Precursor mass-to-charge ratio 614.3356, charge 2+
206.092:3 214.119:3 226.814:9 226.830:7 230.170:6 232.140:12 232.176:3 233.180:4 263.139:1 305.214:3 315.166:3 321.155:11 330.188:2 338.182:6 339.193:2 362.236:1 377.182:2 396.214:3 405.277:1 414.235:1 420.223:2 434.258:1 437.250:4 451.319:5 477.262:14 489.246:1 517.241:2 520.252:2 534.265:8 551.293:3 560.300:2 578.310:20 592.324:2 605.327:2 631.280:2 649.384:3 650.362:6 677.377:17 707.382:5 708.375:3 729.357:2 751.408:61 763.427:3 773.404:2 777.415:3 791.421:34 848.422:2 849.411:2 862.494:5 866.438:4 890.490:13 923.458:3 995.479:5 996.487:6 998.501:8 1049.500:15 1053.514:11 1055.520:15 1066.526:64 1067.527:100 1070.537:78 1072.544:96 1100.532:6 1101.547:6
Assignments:
751.408: y6
791.421: b5
578.310: b3
677.377: b4
477.262: b2
890.490: b6
321.155: y2-NH3
534.265: y4-NH3
338.182: y2
650.362: y5
862.494: a6
437.250: y3
866.438: y7
551.293: y4
305.214: whole tag
649.384: a4
315.166: internal TVN
763.427: a5
848.422: y7-H2O
420.223: y3-NH3
849.411: y7-NH3
560.300: b3-H2O
605.327: parent-H2O^2
773.404: b5-H2O
377.182: internal NVY
362.236: b1
414.235: internal TVNV
Rank 1: (tmtpro)-GDTVNVYR
Est. probability: 0.99
Lower-ranked matches: -
Theoretical neutral mass: 1226.6580 Da; Precursor mass error: -1.1 ppm; Intensity explained: 32%; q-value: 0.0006; Protein's organism: Bdellovibrio bacteriovorus

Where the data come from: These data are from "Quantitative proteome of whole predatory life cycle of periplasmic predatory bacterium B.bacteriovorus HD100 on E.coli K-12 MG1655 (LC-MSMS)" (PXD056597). The sample was sourced from Bdellovibrio bacteriovorus HD100. Conditions of this sample: strain: HD100 and K-12 MG1655; material: cell pellet; genotype: wild type; medium: Ca/HEPES buffer. Protease used: trypsin. The experiment used Orbitrap Fusion Lumos as its mass spectrometer.